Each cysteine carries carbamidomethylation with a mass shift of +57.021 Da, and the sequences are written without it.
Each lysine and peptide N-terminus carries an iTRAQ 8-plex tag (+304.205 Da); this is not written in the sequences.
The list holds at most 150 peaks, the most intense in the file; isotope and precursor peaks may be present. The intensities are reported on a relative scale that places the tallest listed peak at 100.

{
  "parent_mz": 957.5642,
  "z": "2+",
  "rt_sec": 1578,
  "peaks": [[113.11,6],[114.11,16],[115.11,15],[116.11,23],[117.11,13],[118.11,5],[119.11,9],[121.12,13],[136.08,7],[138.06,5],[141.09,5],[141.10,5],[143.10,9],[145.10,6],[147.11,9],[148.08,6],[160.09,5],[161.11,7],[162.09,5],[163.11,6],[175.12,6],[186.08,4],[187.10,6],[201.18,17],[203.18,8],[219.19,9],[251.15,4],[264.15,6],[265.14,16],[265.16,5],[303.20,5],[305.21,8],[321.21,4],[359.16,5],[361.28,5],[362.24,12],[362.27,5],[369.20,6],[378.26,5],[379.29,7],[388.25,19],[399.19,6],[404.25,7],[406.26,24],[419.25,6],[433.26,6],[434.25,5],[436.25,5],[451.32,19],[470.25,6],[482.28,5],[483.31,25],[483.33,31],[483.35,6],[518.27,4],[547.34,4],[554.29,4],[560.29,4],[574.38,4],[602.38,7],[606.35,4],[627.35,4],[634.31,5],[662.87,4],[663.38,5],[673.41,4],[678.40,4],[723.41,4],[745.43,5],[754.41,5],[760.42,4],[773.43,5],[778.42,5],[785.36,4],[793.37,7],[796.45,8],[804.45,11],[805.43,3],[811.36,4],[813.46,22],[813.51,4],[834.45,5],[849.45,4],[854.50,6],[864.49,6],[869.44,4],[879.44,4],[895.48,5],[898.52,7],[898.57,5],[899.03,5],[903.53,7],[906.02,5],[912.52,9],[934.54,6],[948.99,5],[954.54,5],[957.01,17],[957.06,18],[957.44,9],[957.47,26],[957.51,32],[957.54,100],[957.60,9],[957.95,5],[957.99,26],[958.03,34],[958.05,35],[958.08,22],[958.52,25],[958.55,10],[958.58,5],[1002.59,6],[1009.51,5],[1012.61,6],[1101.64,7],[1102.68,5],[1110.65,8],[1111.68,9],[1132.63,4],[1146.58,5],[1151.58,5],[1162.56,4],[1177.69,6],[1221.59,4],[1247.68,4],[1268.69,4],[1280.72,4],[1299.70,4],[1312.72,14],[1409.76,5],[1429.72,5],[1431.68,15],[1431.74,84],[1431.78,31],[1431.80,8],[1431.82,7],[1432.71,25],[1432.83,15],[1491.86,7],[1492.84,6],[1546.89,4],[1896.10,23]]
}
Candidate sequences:
1) TPVSDVVVPNNSLLR [99%]
Calculated monoisotopic mass: 1913.0889 Da; Precursor mass error: +13.0 ppm; Matched intensity: 17%
Peaks accounted for: b1 406.26, reporter ion 116.11, y7 813.46, reporter ion 114.11, reporter ion 115.11, b10 1312.72, reporter ion 121.12, reporter ion 117.11, b5 804.45, reporter ion 119.11, y8 912.52, y10 1110.65, b3 602.38, b8 1101.64, b6 903.53, y1 175.12, b7 1002.59, reporter ion 113.11, b11-NH3 1409.76, a1 378.26, y8-NH3 895.48, reporter ion 118.11, a3 574.38

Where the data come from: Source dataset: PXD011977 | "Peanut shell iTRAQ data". The sample analysed here came from Arachis hypogaea. iTRAQ-labelled peptides pooled, fractionated by high-pH (pH 9.8) reversed-phase HPLC on a Prominence system, fractions analysed on a TripleTOF 5600. Cleaved with trypsin. Instrument for these spectra: TripleTOF 5600.